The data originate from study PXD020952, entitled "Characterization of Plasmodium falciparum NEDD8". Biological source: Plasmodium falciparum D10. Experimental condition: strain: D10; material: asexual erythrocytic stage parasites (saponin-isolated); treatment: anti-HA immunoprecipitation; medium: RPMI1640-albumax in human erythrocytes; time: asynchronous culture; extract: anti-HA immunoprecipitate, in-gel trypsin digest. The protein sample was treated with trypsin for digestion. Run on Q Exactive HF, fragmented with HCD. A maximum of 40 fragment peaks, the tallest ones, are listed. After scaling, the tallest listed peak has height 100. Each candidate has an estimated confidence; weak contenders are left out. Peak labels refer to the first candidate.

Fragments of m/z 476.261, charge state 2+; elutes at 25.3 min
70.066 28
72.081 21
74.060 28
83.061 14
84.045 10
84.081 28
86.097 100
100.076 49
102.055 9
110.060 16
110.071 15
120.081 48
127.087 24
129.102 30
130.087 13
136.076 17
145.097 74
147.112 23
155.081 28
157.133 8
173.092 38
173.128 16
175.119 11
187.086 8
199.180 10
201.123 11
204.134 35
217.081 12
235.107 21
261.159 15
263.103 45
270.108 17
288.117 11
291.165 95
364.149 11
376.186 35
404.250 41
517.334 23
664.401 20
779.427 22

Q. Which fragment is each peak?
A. 147.112 = y1 +K | 204.134 = y2 +G | 291.165 = y3 +S | 404.250 = y4 +I | 517.334 = y5 +L | 664.401 = y6 +F | 779.427 = y7 +D | 173.092 = b2 +AT | 288.117 = b3 +D | 129.102 = y1-H2O | 130.087 = y1-NH3 | 155.081 = b2-H2O | 270.108 = b3-H2O | 145.097 = a2 | 173.128 = internal-IS-CO | 201.123 = internal-IS | 217.081 = internal-TD | 235.107 = internal-DF-CO | 261.159 = internal-FL | 263.103 = internal-DF | 364.149 = internal-TDF | 376.186 = internal-DFL | 74.060 = T immonium | 84.081 = K-NH3 immonium | 86.097 = L/I immonium | 120.081 = F immonium

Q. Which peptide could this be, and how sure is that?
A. ATDFLISGK
ID confidence: high, 99%
Lower-ranked matches: none found

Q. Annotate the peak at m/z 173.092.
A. Peak at m/z 173.092, assigned b2: the first 2 residues (AT), charge 1+.

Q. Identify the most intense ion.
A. m/z 86.097: L/I immonium, the immonium ion of leucine or isoleucine.